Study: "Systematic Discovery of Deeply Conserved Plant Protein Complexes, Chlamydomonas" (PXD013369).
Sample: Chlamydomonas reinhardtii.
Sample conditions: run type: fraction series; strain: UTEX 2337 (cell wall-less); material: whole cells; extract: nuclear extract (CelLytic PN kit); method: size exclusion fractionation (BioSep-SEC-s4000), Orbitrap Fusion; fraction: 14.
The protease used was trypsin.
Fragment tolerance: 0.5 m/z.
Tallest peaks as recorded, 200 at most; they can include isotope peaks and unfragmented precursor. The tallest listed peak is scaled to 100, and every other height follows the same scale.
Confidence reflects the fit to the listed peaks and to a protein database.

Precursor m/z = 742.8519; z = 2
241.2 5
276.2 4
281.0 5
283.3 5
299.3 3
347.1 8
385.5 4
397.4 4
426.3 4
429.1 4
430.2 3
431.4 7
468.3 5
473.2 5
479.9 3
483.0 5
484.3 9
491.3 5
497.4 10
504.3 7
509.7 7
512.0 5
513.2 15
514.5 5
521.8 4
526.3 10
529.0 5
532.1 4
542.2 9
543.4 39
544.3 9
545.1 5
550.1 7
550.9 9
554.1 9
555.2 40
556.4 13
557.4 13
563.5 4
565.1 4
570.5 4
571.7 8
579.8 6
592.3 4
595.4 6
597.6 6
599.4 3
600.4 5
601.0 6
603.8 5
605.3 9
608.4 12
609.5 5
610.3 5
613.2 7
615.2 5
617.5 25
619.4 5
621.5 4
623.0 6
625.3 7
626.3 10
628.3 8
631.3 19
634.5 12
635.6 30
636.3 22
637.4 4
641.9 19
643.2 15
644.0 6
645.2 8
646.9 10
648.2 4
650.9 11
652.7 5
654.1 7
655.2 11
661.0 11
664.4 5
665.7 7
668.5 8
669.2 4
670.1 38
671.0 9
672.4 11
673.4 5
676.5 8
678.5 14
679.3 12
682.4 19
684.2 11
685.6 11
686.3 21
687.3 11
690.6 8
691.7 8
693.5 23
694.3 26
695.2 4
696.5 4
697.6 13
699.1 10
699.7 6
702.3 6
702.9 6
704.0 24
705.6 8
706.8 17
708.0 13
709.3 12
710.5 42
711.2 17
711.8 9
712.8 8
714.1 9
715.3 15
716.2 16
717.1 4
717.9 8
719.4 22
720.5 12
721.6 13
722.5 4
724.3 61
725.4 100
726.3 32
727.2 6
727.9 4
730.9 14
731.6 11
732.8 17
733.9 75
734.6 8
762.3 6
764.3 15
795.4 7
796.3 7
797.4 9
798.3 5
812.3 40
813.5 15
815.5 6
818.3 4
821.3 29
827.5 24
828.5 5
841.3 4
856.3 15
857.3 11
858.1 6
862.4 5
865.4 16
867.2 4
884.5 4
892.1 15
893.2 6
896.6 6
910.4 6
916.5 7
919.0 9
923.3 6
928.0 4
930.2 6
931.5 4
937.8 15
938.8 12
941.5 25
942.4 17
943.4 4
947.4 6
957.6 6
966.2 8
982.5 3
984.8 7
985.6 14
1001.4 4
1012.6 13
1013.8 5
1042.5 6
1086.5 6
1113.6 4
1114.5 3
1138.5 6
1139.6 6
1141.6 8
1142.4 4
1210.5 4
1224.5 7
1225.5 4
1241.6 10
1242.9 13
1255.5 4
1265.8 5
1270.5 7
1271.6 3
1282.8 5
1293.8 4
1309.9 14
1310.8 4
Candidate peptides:
- LTEEAEAADAHATR (confidence 99%)
Theoretical neutral mass: 1483.6903 Da
Precursor error: -0.7 ppm
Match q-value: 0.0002
Protein match: Uncharacterized protein (CHLRE_10g428050v5, A0A2K3D9M9)
Residues: 62-75
Protein's organism: Chlamydomonas reinhardtii
Precursor neutral mass: 1483.689 Da
Order not fixed by the main ion series: T13-R14
Assignments:
y2 276.2
y3 347.1
y4 484.3
y5 555.2
y6 670.1
y8 812.3
y9 941.5
y10 1012.6
y11 1141.6
y12 1270.5
y12 2+ 635.6
y13 2+ 686.3
b4 473.2
b10 1001.4
b11 1138.5
b5-H2O 526.3
b6-H2O 655.2
b8-H2O 797.4
a6 645.2
parent-H2O 2+ 733.9
y6 isotope 671.0
b8-H2O isotope 798.3
y8 isotope 813.5
y9 isotope 942.4
y11 isotope 1142.4
y12 isotope 1271.6